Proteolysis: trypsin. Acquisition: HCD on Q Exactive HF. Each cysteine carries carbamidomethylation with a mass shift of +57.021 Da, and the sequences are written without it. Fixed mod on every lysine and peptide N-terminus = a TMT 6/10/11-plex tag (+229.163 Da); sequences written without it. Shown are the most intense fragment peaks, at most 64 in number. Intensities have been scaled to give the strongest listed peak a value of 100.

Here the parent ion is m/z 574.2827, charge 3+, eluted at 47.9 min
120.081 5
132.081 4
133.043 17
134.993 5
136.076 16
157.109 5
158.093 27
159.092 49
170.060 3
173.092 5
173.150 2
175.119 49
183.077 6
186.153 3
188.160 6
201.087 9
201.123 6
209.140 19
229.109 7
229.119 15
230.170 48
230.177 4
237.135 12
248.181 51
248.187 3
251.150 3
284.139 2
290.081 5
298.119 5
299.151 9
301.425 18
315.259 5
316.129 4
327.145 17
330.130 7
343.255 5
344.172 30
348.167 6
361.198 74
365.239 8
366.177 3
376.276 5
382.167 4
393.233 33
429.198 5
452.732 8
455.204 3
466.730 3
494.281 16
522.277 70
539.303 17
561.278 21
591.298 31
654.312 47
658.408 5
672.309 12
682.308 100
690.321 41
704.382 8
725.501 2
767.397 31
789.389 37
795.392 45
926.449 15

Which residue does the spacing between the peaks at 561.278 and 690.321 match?
They sit 129.043 apart, and that matches glutamate (E) (residue mass 129.043).

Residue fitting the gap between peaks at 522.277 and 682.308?
A residue mass of 160.031, that of cysteine (C) with carbamidomethylation, matches the observed gap of 160.031.

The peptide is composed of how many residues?
11 residues.

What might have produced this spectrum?
1. YECLHVEAEWR (confidence 99%)

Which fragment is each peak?
133.043 = immonium C(cam); 136.076 = immonium Y; 157.109 = y1-H2O; 158.093 = y1-NH3; 159.092 = immonium W; 173.092 = internal-EA-CO; 175.119 = y1; 183.077 = internal-EA-H2O; 201.087 = internal-EA; 201.123 = internal-VE-CO; 209.140 = internal-HV-CO; 229.119 = internal-VE; 230.170 = whole tag; 237.135 = internal-HV; 251.150 = internal-LH; 290.081 = internal-EC; 298.119 = internal-EW-H2O; 316.129 = internal-EW; 330.130 = internal-EAE; 344.172 = y2-NH3; 348.167 = internal-HVE-H2O; 361.198 = y2; 365.239 = a1; 366.177 = internal-HVE; 393.233 = b1; 429.198 = internal-VEAE; 466.730 = b5++; 494.281 = a2; 522.277 = b2; 561.278 = y4; 654.312 = a3; 672.309 = y5-H2O; 682.308 = b3; 690.321 = y5; 767.397 = a4; 789.389 = y6; 795.392 = b4; 926.449 = y7

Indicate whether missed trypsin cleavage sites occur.
The peptide contains none.

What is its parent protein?
Protein-tyrosine kinase 2-beta (Ptk2b, Q9QVP9), residues 118 to 128.

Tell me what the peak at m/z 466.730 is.
At m/z 466.730 the ion is b5++, which denotes the first 5 residues (YECLH), charge 2+.

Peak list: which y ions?
y1, y2, y4, y5, y6 and y7.